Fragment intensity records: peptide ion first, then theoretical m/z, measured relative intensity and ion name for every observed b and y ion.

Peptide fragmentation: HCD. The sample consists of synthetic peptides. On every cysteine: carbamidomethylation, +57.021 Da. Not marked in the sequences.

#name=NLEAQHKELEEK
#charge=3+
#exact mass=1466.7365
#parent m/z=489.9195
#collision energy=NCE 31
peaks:
1111.574|1 <y9>
1040.537|1 <y8>
912.479|10 <y7>
775.420|10 <y6>
693.331|1 <b6>
677.354|23 <y11^2>
661.323|3 <b11^2>
647.325|13 <y5>
620.812|100 <y10^2>
596.801|4 <b10^2>
556.291|57 <y9^2>
532.280|1 <b9^2>
520.772|5 <y8^2>
518.282|12 <y4>
475.738|1 <b8^2>
456.743|18 <y7^2>
428.214|1 <b4>
405.198|6 <y3>
388.213|4 <y6^2>
357.177|6 <b3>
324.166|2 <y5^2>
276.155|30 <y2>
259.645|1 <y4^2>
228.134|21 <b2>
203.103|1 <y3^2>
147.113|19 <y1>
$$$$

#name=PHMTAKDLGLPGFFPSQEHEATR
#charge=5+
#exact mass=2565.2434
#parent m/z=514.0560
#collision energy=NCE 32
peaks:
1064.556|5 <b10>
1054.491|9 <y9>
957.438|11 <y8>
870.406|8 <y7>
751.855|4 <y13^2>
742.348|8 <y6>
683.353|10 <b13^2>
613.305|19 <y5>
609.819|17 <b12^2>
601.283|20 <y10^2>
532.781|13 <b10^2>
527.749|100 <y9^2>
501.572|5 <y13^3>
479.223|31 <y8^2>
476.246|18 <y4>
476.239|18 <b9^2>
371.678|3 <y6^2>
352.169|22 <y9^3>
347.204|6 <y3>
307.156|6 <y5^2>
235.119|24 <b2>
175.119|8 <y1>
$$$$

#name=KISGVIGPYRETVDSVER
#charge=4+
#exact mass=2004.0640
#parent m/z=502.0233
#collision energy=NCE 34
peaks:
934.448|3 <y8>
805.405|3 <y7>
760.889|7 <y13^2>
758.412|2 <b14^2>
704.357|100 <y6>
704.347|100 <y12^2>
675.836|51 <y11^2>
655.414|4 <b7>
651.364|7 <b12^2>
627.310|14 <y10^2>
605.289|37 <y5>
600.840|3 <b11^2>
598.392|6 <b6>
545.778|3 <y9^2>
490.262|38 <y4>
485.308|79 <b5>
450.893|7 <y11^3>
403.230|11 <y3>
386.240|8 <b4>
329.218|5 <b3>
304.162|15 <y2>
303.148|2 <y5^2>
242.186|5 <b2>
175.119|27 <y1>
152.584|1 <y2^2>
$$$$